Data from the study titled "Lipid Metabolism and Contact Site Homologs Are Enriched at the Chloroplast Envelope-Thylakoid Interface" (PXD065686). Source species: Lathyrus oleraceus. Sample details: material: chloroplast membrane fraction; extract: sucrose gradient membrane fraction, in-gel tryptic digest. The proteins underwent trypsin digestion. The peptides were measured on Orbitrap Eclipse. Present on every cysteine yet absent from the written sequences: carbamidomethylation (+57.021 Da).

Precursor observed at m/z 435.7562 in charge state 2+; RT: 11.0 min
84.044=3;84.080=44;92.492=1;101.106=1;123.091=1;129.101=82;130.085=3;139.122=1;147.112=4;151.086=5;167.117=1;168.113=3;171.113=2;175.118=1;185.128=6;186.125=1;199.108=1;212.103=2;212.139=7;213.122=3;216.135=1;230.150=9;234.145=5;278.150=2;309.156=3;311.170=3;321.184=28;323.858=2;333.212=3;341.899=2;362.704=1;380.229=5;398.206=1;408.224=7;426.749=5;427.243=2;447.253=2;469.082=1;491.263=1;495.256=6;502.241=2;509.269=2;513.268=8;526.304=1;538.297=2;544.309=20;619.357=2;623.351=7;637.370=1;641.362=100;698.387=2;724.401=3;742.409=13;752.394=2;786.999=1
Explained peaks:
mz,ion
84.08,imm. K-17
101.11,a1
129.10,y1-18
130.09,y1-17
147.11,y1
171.11,int(TP-28)
199.11,int(TP)
212.10,int(PN)
212.14,b2-18
213.12,b2-17
216.14,y2-18
230.15,b2
234.15,y2
309.16,int(PPN)
311.17,int(PNV)
321.18,y6^2
333.21,y3
362.70,b7^2
398.21,int(PNVS)
408.22,int(PPNV)
426.75,p-18^2
427.24,p-17^2
447.25,y4
495.26,int(PPNVS)
538.30,b5
544.31,y5
619.36,b6-18
623.35,y6-18
637.37,b6
641.36,y6
724.40,b7
742.41,y7
Rank 1: KTPPNVSK
Confidence in the match: 0.99
Competing matches: none
Formula: C38H67N11O12; Calculated monoisotopic mass: 869.4971 Da; Precursor error: +0.9 ppm; Share of listed intensity explained: 87%; Bond coverage: 7 of 7; Measured neutral mass: 869.498 Da; Order not shown by the fragments: none